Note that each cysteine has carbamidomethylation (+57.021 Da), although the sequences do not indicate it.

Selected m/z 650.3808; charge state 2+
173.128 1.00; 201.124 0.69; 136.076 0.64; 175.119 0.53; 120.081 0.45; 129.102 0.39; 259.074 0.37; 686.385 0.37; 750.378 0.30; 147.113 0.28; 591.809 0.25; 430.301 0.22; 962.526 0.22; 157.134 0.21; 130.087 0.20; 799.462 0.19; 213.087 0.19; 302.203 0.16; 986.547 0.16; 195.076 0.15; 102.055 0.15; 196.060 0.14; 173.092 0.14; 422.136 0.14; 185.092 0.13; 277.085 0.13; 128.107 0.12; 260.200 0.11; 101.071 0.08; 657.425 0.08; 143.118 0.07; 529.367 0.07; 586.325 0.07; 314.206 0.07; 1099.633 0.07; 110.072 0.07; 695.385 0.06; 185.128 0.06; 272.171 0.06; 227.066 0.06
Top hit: TVLAEEGAVGLLK
Match probability: 0.99
Alternative assignments: none found
Modifications: none
Calculated monoisotopic mass: 1298.7446 Da
Source protein: Uncharacterized protein (PHATRDRAFT_22279, B7G6E4)
Taxon: Phaeodactylum tricornutum
Measured neutral mass: 1298.747 Da
Ion assignments:
102.06 imm(E)
129.10 y1-H2O
130.09 y1-NH3
147.11 y1
173.13 a2
201.12 b2
260.20 y2
314.21 b3
430.30 y4
529.37 y5
657.43 y7
986.55 y10
1099.63 y11

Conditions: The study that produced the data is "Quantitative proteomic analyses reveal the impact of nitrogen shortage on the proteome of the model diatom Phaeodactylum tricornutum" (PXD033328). organism=Phaeodactylum tricornutum. Sample conditions: strain: Pt1 CCMP2561; material: cells; time: 7 days. Digestion enzyme: trypsin. Mass spectrometer: Q Exactive HF. Fragmentation method: HCD.